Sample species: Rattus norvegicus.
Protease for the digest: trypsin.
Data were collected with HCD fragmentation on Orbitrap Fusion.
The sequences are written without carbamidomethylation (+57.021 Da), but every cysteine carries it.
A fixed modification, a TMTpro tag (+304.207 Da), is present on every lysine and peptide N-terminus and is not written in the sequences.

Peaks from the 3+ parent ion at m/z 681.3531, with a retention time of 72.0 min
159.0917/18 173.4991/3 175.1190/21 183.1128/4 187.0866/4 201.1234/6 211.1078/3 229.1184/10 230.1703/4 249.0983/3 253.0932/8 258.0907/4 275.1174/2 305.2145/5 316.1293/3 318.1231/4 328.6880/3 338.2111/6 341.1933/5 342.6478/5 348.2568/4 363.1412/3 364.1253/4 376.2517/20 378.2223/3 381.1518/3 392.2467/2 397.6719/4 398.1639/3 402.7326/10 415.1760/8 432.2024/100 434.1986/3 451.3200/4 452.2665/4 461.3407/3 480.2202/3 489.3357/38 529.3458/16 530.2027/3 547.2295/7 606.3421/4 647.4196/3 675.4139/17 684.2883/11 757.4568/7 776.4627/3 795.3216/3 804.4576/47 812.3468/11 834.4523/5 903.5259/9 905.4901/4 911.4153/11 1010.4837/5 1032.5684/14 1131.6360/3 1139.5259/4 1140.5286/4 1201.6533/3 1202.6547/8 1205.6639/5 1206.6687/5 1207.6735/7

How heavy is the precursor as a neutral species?
2041.037 Da, the result of (m/z minus 1.00728) times 3.

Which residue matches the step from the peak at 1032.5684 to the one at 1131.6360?
Here the gap is 99.0676, a match for valine (V) with its residue mass of 99.0684.

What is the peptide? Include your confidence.
ALWEVEVVQHDPCR
P(correct): 99%

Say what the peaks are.
W immonium: 159.0917
y1+: 175.1190
internal EV-CO: 201.1234
internal EV-H2O: 211.1078
internal EV: 229.1184
internal HD: 253.0932
internal PC: 258.0907
whole tag: 305.2145
internal WE: 316.1293
y2-NH3+: 318.1231
y5++: 342.6478
a1+: 348.2568
b1+: 376.2517
internal QHD: 381.1518
y6-H2O++: 397.6719
y6-NH3++: 398.1639
y3-NH3+: 415.1760
y3+: 432.2024
a2+: 461.3407
internal VQHD: 480.2202
b2+: 489.3357
y4-NH3+: 530.2027
y4+: 547.2295
a3+: 647.4196
b3+: 675.4139
y5+: 684.2883
a4+: 776.4627
y6-NH3+: 795.3216
b4+: 804.4576
y6+: 812.3468
b5+: 903.5259
y7+: 911.4153
y8+: 1010.4837
b6+: 1032.5684
b7+: 1131.6360
y9+: 1139.5259
y9+ isotope: 1140.5286

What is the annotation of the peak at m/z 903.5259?
mz=903.5259; ion=b5+; description=the first 5 residues (ALWEV), charge 1+

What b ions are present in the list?
b1, b2, b3, b4, b5, b6 and b7.

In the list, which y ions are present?
y1, y3, y4, y5, y6, y7, y8 and y9.

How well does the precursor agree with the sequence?
Theoretical m/z = 681.3531, thus error = -0.1 ppm.